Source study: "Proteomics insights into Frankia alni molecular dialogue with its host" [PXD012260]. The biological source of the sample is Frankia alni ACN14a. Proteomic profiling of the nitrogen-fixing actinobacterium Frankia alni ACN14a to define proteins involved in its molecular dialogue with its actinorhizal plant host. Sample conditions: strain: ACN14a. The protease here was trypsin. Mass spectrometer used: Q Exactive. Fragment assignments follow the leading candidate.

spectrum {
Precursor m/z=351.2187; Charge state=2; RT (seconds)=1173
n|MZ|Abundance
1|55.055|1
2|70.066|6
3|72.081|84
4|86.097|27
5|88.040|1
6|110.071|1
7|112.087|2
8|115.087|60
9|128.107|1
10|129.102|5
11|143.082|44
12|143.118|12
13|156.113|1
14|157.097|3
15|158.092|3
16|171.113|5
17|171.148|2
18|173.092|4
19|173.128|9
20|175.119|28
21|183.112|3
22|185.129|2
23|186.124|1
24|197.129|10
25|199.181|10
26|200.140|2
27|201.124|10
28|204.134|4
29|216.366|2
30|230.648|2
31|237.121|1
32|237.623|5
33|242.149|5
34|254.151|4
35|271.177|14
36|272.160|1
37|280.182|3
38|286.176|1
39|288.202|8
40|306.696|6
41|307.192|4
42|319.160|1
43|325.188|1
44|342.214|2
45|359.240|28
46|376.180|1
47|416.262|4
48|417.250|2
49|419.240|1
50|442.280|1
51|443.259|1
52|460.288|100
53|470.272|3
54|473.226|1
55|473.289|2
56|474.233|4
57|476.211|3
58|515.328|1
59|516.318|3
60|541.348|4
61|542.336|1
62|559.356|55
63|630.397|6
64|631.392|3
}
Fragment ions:
175.119 y1 +R
288.202 y2 +L
359.240 y3 +A
460.288 y4 +T
230.648 y4^2
559.356 y5 +V
280.182 y5^2
630.397 y6 +A
143.082 b2 +AA
242.149 b3 +V
158.092 y1-17
271.177 y2-17
442.280 y4-18
443.259 y4-17
541.348 y5-18
306.696 y6-18^2
325.188 b4-18
115.087 a2
342.214 p-18^2
143.118 int(AV-28)
171.113 int(AV)
173.092 int(TA)
173.128 int(VT-28)
183.112 int(VT-18)
185.129 int(AL)
201.124 int(VT)
254.151 int(AVT-18)
272.160 int(AVT)
286.176 int(TAL)
72.081 immonium V
86.097 immonium L/I
112.087 immonium R-17
Best candidate: AAVTALR [0.99]
Theoretical neutral mass: 700.4232 Da; Error: -0.5 ppm; Share of listed intensity explained: 85%; Bonds covered: 6 of 6; Precursor neutral mass: 700.423 Da; Residues the ladder does not order: none